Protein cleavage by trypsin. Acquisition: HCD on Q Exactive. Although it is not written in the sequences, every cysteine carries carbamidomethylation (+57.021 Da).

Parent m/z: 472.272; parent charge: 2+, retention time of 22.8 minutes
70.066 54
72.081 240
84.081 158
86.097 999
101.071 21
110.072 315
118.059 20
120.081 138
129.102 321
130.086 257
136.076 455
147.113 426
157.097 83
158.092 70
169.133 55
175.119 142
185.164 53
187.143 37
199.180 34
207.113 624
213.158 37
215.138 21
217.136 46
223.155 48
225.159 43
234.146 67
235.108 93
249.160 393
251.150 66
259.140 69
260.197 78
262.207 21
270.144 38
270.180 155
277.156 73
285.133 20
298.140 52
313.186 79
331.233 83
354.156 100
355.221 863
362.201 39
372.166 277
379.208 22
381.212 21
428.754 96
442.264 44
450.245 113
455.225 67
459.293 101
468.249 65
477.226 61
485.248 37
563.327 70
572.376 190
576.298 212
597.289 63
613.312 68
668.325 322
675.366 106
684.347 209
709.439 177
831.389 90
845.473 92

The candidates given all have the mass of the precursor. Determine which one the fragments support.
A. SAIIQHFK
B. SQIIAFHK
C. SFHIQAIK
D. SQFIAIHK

Answer: C
In terms of matched b and y ions, the counts are 2 for A, 3 for B, 13 for C and 2 for D.

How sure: 0.99
Fragment matches:
m/z 86.097: Imm-L/I
m/z 355.221: y6 2+
m/z 207.113: a2
m/z 147.113: y1
m/z 129.102: y1-H2O
m/z 110.072: Imm-H
m/z 372.166: b3
m/z 130.086: y1-NH3
m/z 684.347: b6
m/z 572.376: y5
m/z 709.439: y6
m/z 84.081: Imm-K-NH3
m/z 120.081: Imm-F
m/z 450.245: int. HIQA
m/z 459.293: y4
m/z 354.156: b3-H2O
m/z 428.754: y7 2+
m/z 235.108: b2
m/z 331.233: y3
m/z 313.186: int. IQA
m/z 260.197: y2
m/z 613.312: b5
m/z 251.150: int. HI
m/z 223.155: int. HI-CO
m/z 442.264: y4-NH3
m/z 485.248: b4
m/z 379.208: int. HIQ
m/z 101.071: Imm-Q
m/z 285.133: int. FH
Probably co-isolated: VGLVVDQSK, charge 2, m/z 472.78; its peaks: b2 157.097, y2 234.146, b3 270.180, y3 362.201, y5 576.298, y6 675.366, y8 845.473